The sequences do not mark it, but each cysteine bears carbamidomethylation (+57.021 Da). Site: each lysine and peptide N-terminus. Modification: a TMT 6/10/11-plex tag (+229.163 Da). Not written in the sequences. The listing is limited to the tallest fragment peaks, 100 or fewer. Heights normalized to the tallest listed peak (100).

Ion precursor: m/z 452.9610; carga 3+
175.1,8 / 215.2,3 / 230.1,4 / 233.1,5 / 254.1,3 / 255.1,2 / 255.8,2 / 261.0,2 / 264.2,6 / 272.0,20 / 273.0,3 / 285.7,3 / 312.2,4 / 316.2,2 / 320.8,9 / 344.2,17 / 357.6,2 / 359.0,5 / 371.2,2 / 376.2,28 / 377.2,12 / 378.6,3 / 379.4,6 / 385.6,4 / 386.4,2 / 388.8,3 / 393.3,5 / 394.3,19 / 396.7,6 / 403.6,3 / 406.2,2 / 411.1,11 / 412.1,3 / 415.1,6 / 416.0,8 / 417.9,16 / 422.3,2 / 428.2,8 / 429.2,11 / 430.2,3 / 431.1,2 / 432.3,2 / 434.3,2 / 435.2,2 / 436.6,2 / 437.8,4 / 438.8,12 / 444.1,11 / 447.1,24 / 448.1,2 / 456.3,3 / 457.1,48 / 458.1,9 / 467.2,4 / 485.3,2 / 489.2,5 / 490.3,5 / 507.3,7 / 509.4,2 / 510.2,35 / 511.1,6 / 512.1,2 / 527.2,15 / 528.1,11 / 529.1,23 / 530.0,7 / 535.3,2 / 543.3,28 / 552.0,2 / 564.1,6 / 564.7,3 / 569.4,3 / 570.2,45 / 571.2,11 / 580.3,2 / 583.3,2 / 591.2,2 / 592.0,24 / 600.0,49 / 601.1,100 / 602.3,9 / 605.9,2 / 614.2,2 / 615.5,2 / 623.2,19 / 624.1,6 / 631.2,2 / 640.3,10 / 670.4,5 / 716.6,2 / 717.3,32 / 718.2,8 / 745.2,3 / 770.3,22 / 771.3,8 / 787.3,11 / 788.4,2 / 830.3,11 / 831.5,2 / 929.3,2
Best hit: NIIFLVRPR
Probability correct: 0.99
PTMs: only the fixed ones
Elemental formula: C61[13C]4H110N17[15N]O13
Calculated mass: 1355.8604 Da
Precursor mass error: +0.5 ppm
Intensity explained: 50%
Cleavages seen: 8 of 8
Precursor neutral mass: 1355.861 Da
Assignments: 457.1: b2; 570.2: b3; 510.2: y4-NH3; 717.3: b4; 543.3: b7++; 592.0: b8++; 447.1: prec-H2O+++; 770.3: y6-NH3; 272.0: y2; 394.3: y6++; 344.2: b1; 527.2: y4; 411.1: y3-NH3; 571.2: b3 isotope; 830.3: b5; 787.3: y6; 429.2: a2; 640.3: y5; 458.1: b2 isotope; 320.8: y5++; 416.0: b5++; 718.2: b4 isotope; 771.3: y6-NH3 isotope; 428.2: y3; 507.3: y8++; 511.1: y4-NH3 isotope; 264.2: y4++; 359.0: b4++; 412.1: y3-NH3 isotope; 788.4: y6 isotope

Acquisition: The sample derives from Mus musculus. The protease used was trypsin. The technique used to fragment the peptides was CID. MS2 resolution: low (0.5 m/z tolerance).